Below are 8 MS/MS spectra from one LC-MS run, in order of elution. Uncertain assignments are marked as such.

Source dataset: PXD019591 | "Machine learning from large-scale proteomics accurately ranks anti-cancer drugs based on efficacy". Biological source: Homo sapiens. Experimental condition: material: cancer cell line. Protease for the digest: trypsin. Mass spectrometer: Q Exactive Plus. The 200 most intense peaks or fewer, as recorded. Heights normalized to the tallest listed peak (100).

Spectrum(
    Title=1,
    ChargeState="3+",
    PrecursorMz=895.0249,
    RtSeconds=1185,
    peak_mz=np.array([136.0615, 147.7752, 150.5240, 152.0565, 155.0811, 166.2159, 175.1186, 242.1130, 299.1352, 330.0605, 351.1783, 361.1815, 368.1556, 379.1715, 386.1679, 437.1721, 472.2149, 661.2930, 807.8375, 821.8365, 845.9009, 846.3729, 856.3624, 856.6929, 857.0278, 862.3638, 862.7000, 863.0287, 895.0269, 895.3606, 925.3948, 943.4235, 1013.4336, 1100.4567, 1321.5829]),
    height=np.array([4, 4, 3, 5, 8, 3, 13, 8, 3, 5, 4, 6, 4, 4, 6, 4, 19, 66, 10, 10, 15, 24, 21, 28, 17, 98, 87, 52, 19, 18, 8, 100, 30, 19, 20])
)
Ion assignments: 943.42 y10-H3PO4+; 862.36 prec-H3PO4+++; 862.70 prec-H3PO4+++ 13C; 661.29 y14-H3PO4++; 863.03 prec-H3PO4+++ 13C2; 1013.43 y22-H3PO4++; 846.37 y9-H3PO4+; 1321.58 y14-H3PO4+; 472.21 y10-H3PO4++; 1100.46 y24-H3PO4++; 895.03 prec+++; 895.36 prec+++ 13C; 175.12 y1+; 821.84 b19++; 242.11 b3+; 155.08 b2+; 386.17 b5+; 361.18 y3+; 379.17 int. PGSH; 368.16 b5-H2O+; 299.14 b4+
Proposed sequence: PGSGSSSGSSNSGSQPGSHPGSQS[+79.9663]GSGER
Estimated confidence: 0.35
Could also be: PGSGSSSGSSNSGSQPGSHPGS[+79.9663]QSGSGER, probability 0.30; PGSGSSSGSSNSGSQPGSHPGSQSGS[+79.9663]GER, probability 0.25
The fragments leave the site open.
Taxon: Homo sapiens

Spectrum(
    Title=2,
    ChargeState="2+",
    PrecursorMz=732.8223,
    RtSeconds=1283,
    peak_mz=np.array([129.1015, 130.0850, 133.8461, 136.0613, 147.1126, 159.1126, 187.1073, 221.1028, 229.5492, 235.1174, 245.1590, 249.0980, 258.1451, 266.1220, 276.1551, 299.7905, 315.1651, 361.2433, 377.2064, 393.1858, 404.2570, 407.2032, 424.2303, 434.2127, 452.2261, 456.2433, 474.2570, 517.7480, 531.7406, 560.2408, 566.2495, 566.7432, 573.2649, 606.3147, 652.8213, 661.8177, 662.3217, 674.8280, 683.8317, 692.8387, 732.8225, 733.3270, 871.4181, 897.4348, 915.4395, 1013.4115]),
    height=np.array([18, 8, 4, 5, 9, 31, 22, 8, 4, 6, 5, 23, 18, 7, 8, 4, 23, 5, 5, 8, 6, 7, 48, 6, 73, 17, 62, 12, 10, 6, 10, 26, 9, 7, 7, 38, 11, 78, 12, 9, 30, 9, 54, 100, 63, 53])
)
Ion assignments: 452.23 b4+; 915.44 y9-H3PO4+; 474.26 y4+; 1013.41 y9+; 424.23 a4+; 159.11 a2+; 732.82 prec++; 566.74 y10-H2O++; 315.17 b3+; 187.11 b2+; 258.15 y2-H2O+; 129.10 y1-H2O+; 456.24 y4-H2O+; 683.83 prec-H3PO4++; 733.33 prec++ 13C; 147.11 y1+; 276.16 y2+; 130.09 y1-NH3+; 266.12 int. QH; 434.21 b4-H2O+; 235.12 int. HP; 377.21 y3+
Proposed sequence: SVQHPSSTS[+79.9663]PTEK
Estimated confidence: 0.70
Could also be: SVQHPSS[+79.9663]TSPTEK, probability 0.15; SVQHPS[+79.9663]STSPTEK, probability 0.10; SVQHPSST[+79.9663]SPTEK, probability 0.05
The fragments leave the site open.
Taxon: Homo sapiens

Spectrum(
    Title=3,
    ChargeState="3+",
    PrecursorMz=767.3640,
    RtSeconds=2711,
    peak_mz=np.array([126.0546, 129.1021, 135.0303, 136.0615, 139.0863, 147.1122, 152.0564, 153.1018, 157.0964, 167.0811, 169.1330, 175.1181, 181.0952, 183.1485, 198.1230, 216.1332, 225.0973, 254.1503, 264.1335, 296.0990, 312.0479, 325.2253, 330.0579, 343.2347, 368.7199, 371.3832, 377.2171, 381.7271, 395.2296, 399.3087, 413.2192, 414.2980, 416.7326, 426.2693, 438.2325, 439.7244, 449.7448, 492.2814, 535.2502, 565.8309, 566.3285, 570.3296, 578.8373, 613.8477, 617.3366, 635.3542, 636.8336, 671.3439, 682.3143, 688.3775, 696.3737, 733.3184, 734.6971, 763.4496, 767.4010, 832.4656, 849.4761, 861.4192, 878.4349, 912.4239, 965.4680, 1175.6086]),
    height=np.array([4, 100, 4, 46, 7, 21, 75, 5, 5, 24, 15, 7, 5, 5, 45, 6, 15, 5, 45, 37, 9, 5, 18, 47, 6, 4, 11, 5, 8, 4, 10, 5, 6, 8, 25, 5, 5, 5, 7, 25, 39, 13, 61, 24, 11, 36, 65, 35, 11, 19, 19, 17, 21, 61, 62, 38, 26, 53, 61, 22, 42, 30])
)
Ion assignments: 129.10 y1-H2O+; 636.83 y12++; 878.43 y8+; 763.45 b8-H3PO4+; 861.42 b8+; 343.23 y3+; 198.12 b2-H3PO4+; 965.47 y9+; 566.33 int. PSGPVK; 296.10 b2+; 635.35 b7-H3PO4+; 671.34 y13-H3PO4++; 1175.61 y11+; 438.23 int. PSGPV; 147.11 y1+; 734.70 prec-H3PO4+++; 733.32 b7+; 682.31 y6+; 426.27 y4-H3PO4+; 395.23 int. PPLS; 439.72 y8++; 492.28 int. PPLSP; 157.10 int. VG; 254.15 int. GPV
Proposed sequence: KS[+79.9663]PSGPVKS[+79.9663]PPLSPVGTT[+79.9663]PVK
Estimated confidence: 0.80
Could also be: KSPS[+79.9663]GPVKS[+79.9663]PPLSPVGTT[+79.9663]PVK, probability 0.10; KS[+79.9663]PSGPVKS[+79.9663]PPLSPVGT[+79.9663]TPVK, probability 0.05
The fragments leave the site open.
Taxon: Homo sapiens

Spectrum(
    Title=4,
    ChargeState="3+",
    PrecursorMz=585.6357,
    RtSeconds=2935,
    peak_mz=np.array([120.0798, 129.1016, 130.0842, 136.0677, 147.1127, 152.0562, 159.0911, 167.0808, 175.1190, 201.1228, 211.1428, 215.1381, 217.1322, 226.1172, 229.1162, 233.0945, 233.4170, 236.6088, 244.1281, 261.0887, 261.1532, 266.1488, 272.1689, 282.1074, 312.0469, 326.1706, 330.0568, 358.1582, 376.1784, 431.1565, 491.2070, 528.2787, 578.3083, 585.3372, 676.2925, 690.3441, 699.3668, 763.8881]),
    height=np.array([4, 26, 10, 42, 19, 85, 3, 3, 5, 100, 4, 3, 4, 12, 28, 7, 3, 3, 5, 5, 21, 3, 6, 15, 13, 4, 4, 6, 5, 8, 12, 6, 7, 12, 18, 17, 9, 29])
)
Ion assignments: 201.12 a2+; 763.89 y13++; 229.12 b2+; 129.10 y1-H2O+; 261.15 y2+; 147.11 y1+; 676.29 y6+; 491.21 y4+; 130.08 y1-NH3+; 699.37 y12++; 578.31 y10++; 358.16 b3+; 376.18 y3+; 244.13 y2-NH3+; 211.14 int. PI
Proposed sequence: DLEIERPILGQN[+0.9840]DNK
Estimated confidence: 0.95
Chemical formula: C74H123N21O28
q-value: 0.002
Taxon: Homo sapiens
Order not fixed by the main ion series: D1-L2, I4-E5, R6-L9, G10-Q11

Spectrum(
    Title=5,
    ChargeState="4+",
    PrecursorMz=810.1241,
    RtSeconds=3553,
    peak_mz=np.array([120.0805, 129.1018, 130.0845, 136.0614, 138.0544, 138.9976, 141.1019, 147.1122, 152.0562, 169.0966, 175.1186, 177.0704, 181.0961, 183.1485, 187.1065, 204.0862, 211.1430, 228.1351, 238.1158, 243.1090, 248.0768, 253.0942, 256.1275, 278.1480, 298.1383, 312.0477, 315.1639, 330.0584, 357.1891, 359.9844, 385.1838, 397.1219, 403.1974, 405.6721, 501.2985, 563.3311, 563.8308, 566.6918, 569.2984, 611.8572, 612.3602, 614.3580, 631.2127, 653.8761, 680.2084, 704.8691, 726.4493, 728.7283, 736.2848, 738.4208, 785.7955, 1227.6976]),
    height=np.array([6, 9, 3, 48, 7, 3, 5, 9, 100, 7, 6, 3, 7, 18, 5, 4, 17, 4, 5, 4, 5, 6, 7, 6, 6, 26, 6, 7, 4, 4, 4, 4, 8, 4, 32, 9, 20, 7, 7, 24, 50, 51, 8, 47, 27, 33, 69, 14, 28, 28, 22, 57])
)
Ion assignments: 726.45 y7+; 1227.70 y12+; 614.36 y12++; 612.36 y6-NH3+; 501.30 y5+; 736.28 b14-H3PO4++; 680.21 b12++; 183.15 int. PL-CO; 211.14 int. PL; 728.73 b13++; 147.11 y1+; 129.10 y1-H2O+; 631.21 b12-H3PO4++; 403.20 int. PASF; 256.13 int. PAS; 169.10 int. PA; 566.69 b11-H3PO4++; 120.08 immonium F; 253.09 b2+; 141.10 int. PA-CO; 238.12 int. PAS-H2O; 243.11 int. ANG; 130.08 y1-NH3+
Proposed sequence: HDS[+79.9663]SGSGHS[+79.9663]AFEPLVANGVPASFVPKPGSLK picked at isotope +1
Estimated confidence: 0.20
Could also be: HDS[+79.9663]SGS[+79.9663]GHSAFEPLVANGVPASFVPKPGSLK picked at isotope +1, probability 0.15; HDSS[+79.9663]GSGHS[+79.9663]AFEPLVANGVPASFVPKPGSLK picked at isotope +1, probability 0.15; HDSSGS[+79.9663]GHS[+79.9663]AFEPLVANGVPASFVPKPGSLK picked at isotope +1, probability 0.10
The fragments leave the site open.

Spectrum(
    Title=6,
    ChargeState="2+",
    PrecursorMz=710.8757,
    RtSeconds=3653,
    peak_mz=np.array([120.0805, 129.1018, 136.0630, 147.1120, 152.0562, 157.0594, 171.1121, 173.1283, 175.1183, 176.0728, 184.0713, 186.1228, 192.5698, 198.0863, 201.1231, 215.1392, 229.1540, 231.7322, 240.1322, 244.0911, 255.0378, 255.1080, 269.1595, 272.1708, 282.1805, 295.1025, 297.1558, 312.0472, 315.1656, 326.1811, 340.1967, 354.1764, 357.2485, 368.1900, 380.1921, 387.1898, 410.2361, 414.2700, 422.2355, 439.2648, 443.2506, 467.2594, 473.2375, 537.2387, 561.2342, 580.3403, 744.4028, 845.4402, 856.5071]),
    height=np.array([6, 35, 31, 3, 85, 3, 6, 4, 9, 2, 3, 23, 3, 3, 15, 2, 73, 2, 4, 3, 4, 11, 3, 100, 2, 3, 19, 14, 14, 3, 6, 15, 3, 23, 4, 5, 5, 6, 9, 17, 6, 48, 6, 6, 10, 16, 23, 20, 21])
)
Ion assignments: 229.15 y2+; 467.26 b6-H3PO4+; 368.19 b5-H3PO4+; 856.51 y8+; 297.16 b4-H3PO4+; 580.34 b7-H3PO4+; 315.17 int. EGK; 414.27 y4+; 171.11 b2+; 443.25 int. ISLE; 357.25 y3+
Proposed sequence: LGGS[+79.9663]AVISLEGKPL
Estimated confidence: 0.80

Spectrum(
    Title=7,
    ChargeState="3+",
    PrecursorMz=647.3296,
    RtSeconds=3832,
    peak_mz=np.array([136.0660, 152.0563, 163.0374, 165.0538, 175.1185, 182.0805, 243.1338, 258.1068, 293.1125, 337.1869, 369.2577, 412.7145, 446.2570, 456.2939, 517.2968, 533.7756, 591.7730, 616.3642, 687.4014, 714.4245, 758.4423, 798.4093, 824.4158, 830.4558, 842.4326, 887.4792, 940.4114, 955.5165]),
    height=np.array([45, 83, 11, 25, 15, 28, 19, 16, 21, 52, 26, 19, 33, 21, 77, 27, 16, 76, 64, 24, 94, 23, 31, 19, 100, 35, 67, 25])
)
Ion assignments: 842.43 b8-H3PO4+; 758.44 y8+; 517.30 y5+; 616.36 y6+; 940.41 b8+; 687.40 y7+; 887.48 y9+; 446.26 y4+; 369.26 b3+; 955.52 b9-H3PO4+; 456.29 b4+; 243.13 int. LE; 591.77 b10++; 258.11 int. ADA
Proposed sequence: RVLSTS[+79.9663]TDLEAAVADALK
Estimated confidence: 0.50
Could also be: RVLST[+79.9663]STDLEAAVADALK, probability 0.30; RVLSTST[+79.9663]DLEAAVADALK, probability 0.10; RVLS[+79.9663]TSTDLEAAVADALK, probability 0.10
The fragments leave the site open.
Taxon: Homo sapiens

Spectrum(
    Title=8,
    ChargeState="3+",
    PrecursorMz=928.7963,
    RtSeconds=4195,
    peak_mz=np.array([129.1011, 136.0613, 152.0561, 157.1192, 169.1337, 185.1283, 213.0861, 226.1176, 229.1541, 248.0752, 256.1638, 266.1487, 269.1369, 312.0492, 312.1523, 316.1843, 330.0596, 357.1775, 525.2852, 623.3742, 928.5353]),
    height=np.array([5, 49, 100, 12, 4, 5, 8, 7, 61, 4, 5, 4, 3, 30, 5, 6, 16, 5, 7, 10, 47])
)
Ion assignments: 229.15 y2+; 623.37 y6+; 525.29 b10-H2O++; 316.18 y3+; 185.13 b2+; 256.16 b3+; 312.15 int. VPD
Proposed sequence: LAALKDEPQTVPDVPSFGES[+79.9663]PPLSPI
Estimated confidence: 0.30
Could also be: LAALKDEPQT[+79.9663]VPDVPSFGESPPLSPI, probability 0.20; LAALKDEPQTVPDVPS[+79.9663]FGESPPLSPI, probability 0.05
The fragments leave the site open.